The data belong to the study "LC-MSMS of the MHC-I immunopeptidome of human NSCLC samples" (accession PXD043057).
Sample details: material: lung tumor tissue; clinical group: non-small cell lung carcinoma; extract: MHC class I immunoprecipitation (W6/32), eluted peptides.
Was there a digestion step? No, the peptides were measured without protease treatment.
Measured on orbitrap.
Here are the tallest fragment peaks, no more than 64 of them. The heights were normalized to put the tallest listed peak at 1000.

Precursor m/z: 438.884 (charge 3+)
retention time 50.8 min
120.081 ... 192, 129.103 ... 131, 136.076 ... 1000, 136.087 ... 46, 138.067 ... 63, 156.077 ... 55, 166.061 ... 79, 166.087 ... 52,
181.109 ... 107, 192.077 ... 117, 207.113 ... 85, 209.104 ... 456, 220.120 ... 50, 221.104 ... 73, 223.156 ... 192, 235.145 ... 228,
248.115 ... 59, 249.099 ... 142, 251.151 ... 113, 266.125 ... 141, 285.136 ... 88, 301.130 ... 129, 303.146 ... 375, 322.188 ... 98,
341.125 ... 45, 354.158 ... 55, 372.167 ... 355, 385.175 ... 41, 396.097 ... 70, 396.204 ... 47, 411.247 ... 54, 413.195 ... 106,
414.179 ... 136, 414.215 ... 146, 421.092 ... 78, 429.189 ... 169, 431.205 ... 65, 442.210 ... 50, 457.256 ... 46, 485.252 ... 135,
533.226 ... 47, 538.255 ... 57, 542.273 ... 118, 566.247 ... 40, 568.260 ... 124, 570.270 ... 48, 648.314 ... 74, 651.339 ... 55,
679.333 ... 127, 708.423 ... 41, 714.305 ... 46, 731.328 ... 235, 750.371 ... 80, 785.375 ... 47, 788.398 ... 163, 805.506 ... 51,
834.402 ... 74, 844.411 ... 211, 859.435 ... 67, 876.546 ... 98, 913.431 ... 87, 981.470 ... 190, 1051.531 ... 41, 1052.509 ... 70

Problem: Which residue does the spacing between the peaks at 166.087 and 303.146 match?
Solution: The residue mass of histidine (H) is 137.059, which matches the gap of 137.059.

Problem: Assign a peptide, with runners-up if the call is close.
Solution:
* VYAHIYHQHF (prob. 99%)

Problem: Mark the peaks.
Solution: Imm-F (120.081), Imm-Y (136.076), y1 (166.087), a2 (235.145), y2-H2O (285.136), y2 (303.146), internal AHI (322.188), internal YAH (372.167), y3-H2O (413.195), y3-NH3 (414.179), internal HIY (414.215), internal YHQ (429.189), y3 (431.205), internal YAHI (485.252), internal IYHQ (542.273), internal YHQH (566.247), y4 (568.260), y5-NH3 (714.305), y5 (731.328), y6 (844.411), y7 (981.470), y8 (1052.509)

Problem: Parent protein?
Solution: MOB kinase activator 1A (MOB1A, Q9H8S9), residues 158 to 167 (not unique: other genes encoding it, 1).

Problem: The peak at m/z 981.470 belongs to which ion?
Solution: The identity of the m/z 981.470 peak is y7: the last 7 residues (HIYHQHF), charge 1+.